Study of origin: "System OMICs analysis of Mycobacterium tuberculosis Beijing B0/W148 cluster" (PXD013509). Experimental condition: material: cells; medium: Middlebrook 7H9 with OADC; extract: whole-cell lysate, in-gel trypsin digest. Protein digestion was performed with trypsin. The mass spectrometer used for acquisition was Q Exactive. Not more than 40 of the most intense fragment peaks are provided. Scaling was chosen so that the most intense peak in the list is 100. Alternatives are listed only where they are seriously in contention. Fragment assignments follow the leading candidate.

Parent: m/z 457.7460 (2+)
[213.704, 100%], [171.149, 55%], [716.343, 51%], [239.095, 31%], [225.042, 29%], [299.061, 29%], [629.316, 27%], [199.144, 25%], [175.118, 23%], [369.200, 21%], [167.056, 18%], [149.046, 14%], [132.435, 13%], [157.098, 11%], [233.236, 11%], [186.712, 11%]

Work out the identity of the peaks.
171.149  a2
175.118  y1
199.144  b2
369.200  y3
629.316  y5
716.343  y6

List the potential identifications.
VVSPYGHR 99%

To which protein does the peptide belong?
Iron-dependent extradiol dioxygenase (hsaC, P9WNW7), residues 128 to 135.